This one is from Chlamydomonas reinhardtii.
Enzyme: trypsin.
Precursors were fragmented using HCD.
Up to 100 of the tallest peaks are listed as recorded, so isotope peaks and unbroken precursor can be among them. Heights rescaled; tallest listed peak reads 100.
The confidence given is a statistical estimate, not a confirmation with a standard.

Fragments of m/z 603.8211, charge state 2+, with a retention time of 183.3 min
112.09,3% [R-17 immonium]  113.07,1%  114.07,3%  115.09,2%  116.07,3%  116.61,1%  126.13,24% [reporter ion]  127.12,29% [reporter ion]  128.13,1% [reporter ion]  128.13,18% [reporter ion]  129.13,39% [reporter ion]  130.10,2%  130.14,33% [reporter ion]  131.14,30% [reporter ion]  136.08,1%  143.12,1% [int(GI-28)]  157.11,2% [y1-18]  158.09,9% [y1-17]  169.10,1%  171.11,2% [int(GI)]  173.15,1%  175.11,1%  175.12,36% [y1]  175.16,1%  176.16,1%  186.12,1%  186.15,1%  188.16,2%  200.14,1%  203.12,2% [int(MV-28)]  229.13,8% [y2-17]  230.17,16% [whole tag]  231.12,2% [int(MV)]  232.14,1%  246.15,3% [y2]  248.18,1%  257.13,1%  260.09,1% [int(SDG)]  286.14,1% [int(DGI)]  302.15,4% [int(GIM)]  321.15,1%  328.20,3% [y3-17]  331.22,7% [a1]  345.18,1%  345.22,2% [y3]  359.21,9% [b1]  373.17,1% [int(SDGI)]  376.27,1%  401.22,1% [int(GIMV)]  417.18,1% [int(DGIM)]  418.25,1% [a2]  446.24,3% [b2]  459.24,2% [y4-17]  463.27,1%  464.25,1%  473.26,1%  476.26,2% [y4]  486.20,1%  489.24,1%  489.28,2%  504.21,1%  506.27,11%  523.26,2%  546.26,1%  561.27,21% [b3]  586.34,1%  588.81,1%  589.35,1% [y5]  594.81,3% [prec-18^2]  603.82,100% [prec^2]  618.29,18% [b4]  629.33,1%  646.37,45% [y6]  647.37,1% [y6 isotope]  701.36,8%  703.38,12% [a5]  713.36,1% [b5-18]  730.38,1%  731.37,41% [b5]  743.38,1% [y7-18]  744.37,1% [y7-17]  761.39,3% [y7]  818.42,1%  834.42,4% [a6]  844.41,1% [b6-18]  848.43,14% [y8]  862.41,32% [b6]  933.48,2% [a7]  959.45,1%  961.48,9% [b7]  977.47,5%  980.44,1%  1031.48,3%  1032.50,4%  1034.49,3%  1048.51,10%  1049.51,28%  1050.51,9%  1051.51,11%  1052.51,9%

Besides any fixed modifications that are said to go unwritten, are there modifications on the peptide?
Yes, it carries a TMT 6/10/11-plex tag on the N-terminus.

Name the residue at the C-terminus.
That is arginine (R).

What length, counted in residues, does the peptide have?
Peptide length = 9 residues.

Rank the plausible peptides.
[TMT6plex]-ESDGIMVAR (0.99)

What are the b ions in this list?
b1, b2, b3, b4, b5, b6 and b7.

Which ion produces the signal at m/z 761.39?
Peak m/z 761.39 -> y7: the last 7 residues (DGIMVAR), charge 1+.